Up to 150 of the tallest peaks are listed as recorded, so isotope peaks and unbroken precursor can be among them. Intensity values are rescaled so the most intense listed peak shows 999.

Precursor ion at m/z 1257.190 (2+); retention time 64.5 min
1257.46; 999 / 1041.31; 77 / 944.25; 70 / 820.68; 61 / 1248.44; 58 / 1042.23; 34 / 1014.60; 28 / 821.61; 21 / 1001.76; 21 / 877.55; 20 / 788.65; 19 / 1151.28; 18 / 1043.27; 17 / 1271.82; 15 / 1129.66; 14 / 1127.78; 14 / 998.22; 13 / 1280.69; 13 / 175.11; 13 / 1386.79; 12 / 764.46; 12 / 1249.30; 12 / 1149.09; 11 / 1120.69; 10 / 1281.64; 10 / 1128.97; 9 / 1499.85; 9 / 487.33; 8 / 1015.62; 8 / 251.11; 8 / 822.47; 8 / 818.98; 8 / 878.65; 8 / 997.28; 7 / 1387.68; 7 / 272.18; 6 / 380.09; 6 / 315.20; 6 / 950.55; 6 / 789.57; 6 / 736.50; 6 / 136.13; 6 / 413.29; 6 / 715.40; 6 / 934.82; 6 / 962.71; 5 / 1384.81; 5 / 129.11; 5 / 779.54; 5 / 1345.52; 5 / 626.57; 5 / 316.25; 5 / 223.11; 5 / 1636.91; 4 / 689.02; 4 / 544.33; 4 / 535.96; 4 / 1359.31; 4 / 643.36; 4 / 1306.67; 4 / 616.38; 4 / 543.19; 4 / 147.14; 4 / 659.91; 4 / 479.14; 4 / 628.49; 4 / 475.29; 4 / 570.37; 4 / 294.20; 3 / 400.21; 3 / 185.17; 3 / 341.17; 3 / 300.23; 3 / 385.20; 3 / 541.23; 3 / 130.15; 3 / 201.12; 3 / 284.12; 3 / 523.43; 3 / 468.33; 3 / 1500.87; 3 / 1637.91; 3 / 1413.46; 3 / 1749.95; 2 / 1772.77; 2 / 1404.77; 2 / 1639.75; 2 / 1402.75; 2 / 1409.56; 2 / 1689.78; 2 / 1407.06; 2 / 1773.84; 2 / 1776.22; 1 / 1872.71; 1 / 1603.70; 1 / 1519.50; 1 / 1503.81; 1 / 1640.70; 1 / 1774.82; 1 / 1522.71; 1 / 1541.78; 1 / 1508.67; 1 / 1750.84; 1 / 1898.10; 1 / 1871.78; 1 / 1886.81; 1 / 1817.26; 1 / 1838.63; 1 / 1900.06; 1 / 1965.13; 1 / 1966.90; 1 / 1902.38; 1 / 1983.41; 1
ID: LVSLVDHLHLEKDEAVVEQIAR [0.99]
Modified residues: none
Theoretical neutral mass: 2512.3649 Da
Share of listed intensity explained: 18%
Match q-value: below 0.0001
Source protein: Myb-binding protein 1A (Mybbp1a, Q7TPV4)
Observed mass: 2512.365 Da
Annotated peaks:
y1 +R	175.11
y4 +QIA	487.33
y5 +E	616.38
y6 +V	715.40
y10	1129.66
y12 +EK	1386.79
y14 +HL	1636.91
y14++	818.98
y15 +L	1749.95
y16++ +H	944.25
y17++ +D	1001.76
y20++ +SLV	1151.28
b3 +LVS	300.23
b4 +L	413.29
b7 +VDH	764.46
b8 +L	877.55
b10 +HL	1127.78
b12 +EK	1384.81
b17	1898.10
y3-H2O	341.17
a2	185.17
a3	272.18
a7	736.50
parent-H2O++	1248.44
b8 M+1	878.65
b10 M+1	1128.97
y12 M+1	1387.68
y14 M+1	1637.91
y15 M+1	1750.84

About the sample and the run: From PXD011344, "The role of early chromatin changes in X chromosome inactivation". The sample under study is from Mus musculus. Recorded for this sample: strain: TX1072 female embryonic stem cell line or derived clone; material: embryonic stem cell nuclear extract; extract: anti-FLAG immunoprecipitation, on-bead digest. Protease used: trypsin. Instrument: Orbitrap Fusion; fragmentation: HCD. Low-resolution MS/MS; allow 0.5 m/z on fragment masses.